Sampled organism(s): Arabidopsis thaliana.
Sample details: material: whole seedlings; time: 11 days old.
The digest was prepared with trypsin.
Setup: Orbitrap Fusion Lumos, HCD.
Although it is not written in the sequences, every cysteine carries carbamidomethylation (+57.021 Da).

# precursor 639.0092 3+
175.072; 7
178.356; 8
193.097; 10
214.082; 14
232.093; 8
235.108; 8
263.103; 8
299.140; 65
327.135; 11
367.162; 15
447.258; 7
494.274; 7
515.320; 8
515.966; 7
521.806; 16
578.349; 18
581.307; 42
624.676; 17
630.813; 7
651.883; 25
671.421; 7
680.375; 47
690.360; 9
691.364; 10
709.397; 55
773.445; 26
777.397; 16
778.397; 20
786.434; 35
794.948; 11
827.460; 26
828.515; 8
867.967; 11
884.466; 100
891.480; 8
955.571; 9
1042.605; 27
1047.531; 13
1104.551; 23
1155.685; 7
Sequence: YYK(carb)DFLSQGVRPSALK, 80%; else (carb)-YYKDFLSQGVRPSALK, 5%
Localization is not certain.
Neutral mass: 1914.006 Da
Fragment matches, taking the likeliest candidate: 299.14 (a2); 709.40 (y13^2); 786.43 (y14-17^2); 1042.61 (y10); 651.88 (y12^2); 578.35 (y11^2); 521.81 (y10^2); 867.97 (y15-17^2); 327.14 (b2); 794.95 (y14^2); 955.57 (y9); 515.32 (y5); 671.42 (y6); 1155.69 (y11)